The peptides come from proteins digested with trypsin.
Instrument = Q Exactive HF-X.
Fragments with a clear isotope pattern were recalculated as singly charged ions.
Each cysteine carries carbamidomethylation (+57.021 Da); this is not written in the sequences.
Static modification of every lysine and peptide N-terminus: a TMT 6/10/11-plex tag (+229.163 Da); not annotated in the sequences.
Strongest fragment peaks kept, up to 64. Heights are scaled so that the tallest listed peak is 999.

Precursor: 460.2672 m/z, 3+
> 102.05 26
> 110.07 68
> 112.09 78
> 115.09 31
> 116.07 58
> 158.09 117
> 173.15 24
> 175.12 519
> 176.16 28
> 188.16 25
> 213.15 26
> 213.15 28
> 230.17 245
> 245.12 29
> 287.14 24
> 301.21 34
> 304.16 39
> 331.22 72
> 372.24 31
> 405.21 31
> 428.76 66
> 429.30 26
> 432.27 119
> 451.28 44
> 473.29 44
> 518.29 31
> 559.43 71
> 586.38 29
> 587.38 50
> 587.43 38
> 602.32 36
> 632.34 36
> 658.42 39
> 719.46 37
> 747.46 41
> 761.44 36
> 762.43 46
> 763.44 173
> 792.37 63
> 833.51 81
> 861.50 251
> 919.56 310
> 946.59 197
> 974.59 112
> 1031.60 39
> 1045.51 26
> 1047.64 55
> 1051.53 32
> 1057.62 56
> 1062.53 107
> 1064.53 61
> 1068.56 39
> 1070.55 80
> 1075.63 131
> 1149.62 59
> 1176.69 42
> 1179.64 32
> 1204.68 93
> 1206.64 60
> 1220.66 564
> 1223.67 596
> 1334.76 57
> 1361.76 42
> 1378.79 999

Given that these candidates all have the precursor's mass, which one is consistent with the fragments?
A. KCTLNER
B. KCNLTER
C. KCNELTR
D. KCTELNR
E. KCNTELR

KCNLTER, listed as B.

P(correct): 0.99
Peak annotations: 1378.79 precursor+; 175.12 y1+; 861.50 b3+; 230.17 whole tag; 946.59 a4+; 1075.63 b5+; 158.09 y1-NH3+; 974.59 b4+; 1204.68 b6+; 833.51 a3+; 112.09 immonium R-NH3; 559.43 a1+; 792.37 y6+; 1057.62 b5-H2O+; 1047.64 a5+; 1176.69 a6+; 747.46 b2+; 304.16 y2+; 587.43 b1+; 719.46 a2+; 632.34 y5+; 405.21 y3+; 518.29 y4+; 102.05 immonium E; 287.14 y2-NH3+